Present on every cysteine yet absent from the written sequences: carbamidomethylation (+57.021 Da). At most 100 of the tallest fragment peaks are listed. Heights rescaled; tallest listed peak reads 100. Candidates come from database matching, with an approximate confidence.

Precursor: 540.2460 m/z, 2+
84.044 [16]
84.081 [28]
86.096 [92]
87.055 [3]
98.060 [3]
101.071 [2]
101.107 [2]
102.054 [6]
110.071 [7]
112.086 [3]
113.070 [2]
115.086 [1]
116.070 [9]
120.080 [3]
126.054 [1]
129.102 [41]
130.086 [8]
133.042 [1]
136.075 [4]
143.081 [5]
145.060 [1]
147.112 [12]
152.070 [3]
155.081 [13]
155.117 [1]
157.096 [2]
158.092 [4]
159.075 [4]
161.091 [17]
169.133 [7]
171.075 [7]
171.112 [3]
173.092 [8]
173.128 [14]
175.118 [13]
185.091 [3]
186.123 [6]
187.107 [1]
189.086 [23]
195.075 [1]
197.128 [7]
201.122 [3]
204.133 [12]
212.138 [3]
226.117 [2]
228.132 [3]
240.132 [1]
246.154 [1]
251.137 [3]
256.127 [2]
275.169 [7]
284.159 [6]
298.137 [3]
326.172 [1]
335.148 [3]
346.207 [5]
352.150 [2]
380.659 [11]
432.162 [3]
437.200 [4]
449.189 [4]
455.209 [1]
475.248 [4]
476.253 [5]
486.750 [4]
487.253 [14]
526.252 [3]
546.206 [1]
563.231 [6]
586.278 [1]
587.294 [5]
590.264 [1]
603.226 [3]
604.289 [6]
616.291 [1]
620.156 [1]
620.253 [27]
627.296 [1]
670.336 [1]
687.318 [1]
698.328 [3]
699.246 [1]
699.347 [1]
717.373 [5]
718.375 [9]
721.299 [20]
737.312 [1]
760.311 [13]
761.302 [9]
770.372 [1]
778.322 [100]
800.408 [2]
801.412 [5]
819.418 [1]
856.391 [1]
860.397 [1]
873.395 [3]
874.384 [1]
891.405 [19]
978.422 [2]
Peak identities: 86.096 -> L/I immonium | 87.055 -> N immonium | 112.086 -> R-NH3 immonium | 133.042 -> C(cam) immonium | 158.092 -> y1-NH3+ | 159.075 -> int GT | 161.091 -> a2+ | 171.075 -> b2-H2O+ | 171.112 -> int IG | 173.128 -> int SI-CO | 175.118 -> y1+ | 189.086 -> b2+ | 201.122 -> int SI | 284.159 -> b3-H2O+ | 335.148 -> y2+ | 352.150 -> y6-H2O++ | 380.659 -> y7-H2O++ | 432.162 -> y3-NH3+ | 437.200 -> y8-H2O++ | 449.189 -> y3+ | 546.206 -> y4-NH3+ | 563.231 -> y4+ | 603.226 -> y5-NH3+ | 620.253 -> y5+ | 721.299 -> y6+ | 760.311 -> y7-H2O+ | 761.302 -> y7-NH3+ | 778.322 -> y7+ | 873.395 -> y8-H2O+ | 874.384 -> y8-NH3+ | 891.405 -> y8+
Matches:
* TSIGTGNNCR | 99%
Theoretical neutral mass: 1078.4826 Da
Mass error: -4.7 ppm
Explained intensity: 56%
Backbone bonds with an ion: 8 of 9
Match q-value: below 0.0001
Order not fixed by the main ion series: T1-S2

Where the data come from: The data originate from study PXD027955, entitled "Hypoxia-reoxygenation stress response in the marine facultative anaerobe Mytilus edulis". Sample organism: Mytilus edulis. The protease used was trypsin. Acquisition instrument: Q Exactive.